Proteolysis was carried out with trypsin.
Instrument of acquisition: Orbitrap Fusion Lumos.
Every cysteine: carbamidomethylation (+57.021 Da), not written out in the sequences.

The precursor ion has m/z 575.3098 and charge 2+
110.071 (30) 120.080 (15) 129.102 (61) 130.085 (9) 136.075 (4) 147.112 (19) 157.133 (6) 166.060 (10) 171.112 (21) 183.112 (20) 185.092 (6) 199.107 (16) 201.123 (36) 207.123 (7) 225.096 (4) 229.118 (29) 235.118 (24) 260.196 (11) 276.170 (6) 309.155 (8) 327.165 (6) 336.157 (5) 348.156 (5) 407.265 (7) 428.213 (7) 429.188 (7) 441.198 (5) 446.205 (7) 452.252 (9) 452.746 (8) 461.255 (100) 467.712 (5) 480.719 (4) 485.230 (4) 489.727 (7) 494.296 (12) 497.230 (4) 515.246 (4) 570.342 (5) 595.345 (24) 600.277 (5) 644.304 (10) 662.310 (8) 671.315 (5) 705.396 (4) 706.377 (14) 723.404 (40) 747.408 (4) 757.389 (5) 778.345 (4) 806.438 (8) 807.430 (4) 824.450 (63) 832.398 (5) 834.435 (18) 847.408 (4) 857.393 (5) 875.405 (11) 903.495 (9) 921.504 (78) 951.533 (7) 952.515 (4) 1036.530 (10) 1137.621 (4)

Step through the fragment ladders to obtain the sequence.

For precursor m/z 575.3098 and charge 2+: neutral mass 1148.605 Da.

y fragments, read from the C-terminus, starting with one water and one proton (19.018):
y1 147.112: +128.094 = K
y2 260.196: +113.084 = L/I
y3 407.265: +147.069 = F
y4 494.296: +87.031 = S
y5 595.345: +101.049 = T
y6 723.404: +128.059 = Q
y7 824.450: +101.046 = T
y8 921.504: +97.054 = P
y9 1036.530: +115.026 = D
The gap from the last y ion to the whole peptide (MH+) is 113.08, which corresponds to L/I

Peptide matched to the spectrum: LDPTQTSFLK, computed mass 1148.608 Da. These steps cannot tell L from I.

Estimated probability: 0.99
Identified fragments: 461.255 -> y8++, 921.504 -> y8+, 824.450 -> y7+, 129.102 -> y1-H2O+, 723.404 -> y6+, 201.123 -> a2+, 229.118 -> b2+, 595.345 -> y5+, 171.112 -> PT-CO internal, 147.112 -> y1+, 199.107 -> PT internal, 120.080 -> Imm-F, 706.377 -> y6-NH3+, 494.296 -> y4+, 260.196 -> y2+, 1036.530 -> y9+, 903.495 -> y8-H2O+, 130.085 -> y1-NH3+, 452.252 -> y8-H2O++, 806.438 -> y7-H2O+, 309.155 -> PTQ-H2O internal, 452.746 -> y8-NH3++, 662.310 -> PTQTSF internal, 428.213 -> PTQT internal, 407.265 -> y3+, 327.165 -> PTQ internal, 336.157 -> TSF internal, 705.396 -> y6-H2O+, 515.246 -> PTQTS internal, 807.430 -> y7-NH3+